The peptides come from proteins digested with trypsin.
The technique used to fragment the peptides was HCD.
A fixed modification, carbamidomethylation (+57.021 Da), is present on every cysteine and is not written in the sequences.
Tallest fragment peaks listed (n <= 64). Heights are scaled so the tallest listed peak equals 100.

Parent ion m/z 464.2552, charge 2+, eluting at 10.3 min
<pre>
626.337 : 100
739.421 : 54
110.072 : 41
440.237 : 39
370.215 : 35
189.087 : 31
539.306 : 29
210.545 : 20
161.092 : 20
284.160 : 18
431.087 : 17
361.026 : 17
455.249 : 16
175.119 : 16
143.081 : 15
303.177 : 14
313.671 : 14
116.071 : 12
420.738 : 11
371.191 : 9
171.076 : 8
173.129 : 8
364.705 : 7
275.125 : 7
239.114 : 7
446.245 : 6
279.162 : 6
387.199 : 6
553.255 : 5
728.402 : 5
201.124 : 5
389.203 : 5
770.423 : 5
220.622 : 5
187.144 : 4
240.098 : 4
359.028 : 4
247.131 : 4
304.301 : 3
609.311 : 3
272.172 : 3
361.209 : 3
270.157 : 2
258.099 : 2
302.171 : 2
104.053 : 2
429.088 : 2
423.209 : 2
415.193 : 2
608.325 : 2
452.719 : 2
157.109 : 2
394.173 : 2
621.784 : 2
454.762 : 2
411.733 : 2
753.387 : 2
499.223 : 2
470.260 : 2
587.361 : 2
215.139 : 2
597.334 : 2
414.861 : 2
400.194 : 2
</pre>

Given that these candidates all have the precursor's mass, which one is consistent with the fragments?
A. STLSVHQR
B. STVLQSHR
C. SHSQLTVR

Answer: A

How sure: 99%
Assignments: y5 at 626.34, y6 at 739.42, imm H at 110.07, y3 at 440.24, y6(2+) at 370.22, b2 at 189.09, y4 at 539.31, a2 at 161.09, b3-H2O at 284.16, p-H2O(2+) at 455.25, y1 at 175.12, y2 at 303.18, y5(2+) at 313.67, y7(2+) at 420.74, b4-H2O at 371.19, b2-H2O at 171.08, internal LS-CO at 173.13, internal LS at 201.12, b4 at 389.20, internal TL-CO at 187.14, y5-NH3 at 609.31, y6-H2O(2+) at 361.21, y4(2+) at 270.16, b3 at 302.17, y3-NH3 at 423.21, y5-H2O at 608.33, y1-H2O at 157.11, y7-H2O(2+) at 411.73, b7 at 753.39, b5-H2O at 470.26, internal TL at 215.14